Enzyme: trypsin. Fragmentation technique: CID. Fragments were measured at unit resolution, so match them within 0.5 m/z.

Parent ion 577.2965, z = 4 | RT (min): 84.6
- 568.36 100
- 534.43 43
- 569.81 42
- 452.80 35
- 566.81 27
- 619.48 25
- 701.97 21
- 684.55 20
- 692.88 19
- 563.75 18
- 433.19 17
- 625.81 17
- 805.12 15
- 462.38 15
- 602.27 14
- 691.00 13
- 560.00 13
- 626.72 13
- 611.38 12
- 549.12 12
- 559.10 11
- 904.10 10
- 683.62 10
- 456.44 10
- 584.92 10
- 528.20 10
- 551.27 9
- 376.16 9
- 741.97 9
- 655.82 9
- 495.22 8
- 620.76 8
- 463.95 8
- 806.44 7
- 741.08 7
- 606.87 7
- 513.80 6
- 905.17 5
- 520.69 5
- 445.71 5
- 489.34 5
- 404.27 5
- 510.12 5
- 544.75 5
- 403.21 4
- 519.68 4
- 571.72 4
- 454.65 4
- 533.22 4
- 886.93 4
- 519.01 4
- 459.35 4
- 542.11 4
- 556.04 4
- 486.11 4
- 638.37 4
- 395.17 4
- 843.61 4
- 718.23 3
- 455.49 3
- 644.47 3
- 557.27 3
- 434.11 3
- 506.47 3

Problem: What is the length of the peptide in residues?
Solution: 17 amino acid residues.

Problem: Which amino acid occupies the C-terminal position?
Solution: K = lysine.

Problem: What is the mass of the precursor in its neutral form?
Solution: First m/z − 1.00728, then × 4: 2305.157 Da.

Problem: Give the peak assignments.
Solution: y1 at 376.16; y2 at 433.19; y3 at 534.43; y8++ at 528.20; y9++ at 584.92; y11++ at 701.97; b5 at 805.12; b6++ at 452.80; b8++ at 569.81; b10++ at 691.00; y2 isotope at 434.11

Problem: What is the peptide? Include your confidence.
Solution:
* [TMT6plex]-MEEGEVYAIETFGSTGK[TMT6plex] 99%

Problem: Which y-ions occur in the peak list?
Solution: y1, y2, y3, y8, y9 and y11.

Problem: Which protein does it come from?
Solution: Methionine aminopeptidase 2 (Metap2, O08663), residues 355 to 371.

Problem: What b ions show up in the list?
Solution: b5, b6, b8 and b10.

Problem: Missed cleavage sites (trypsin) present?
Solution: The peptide contains none.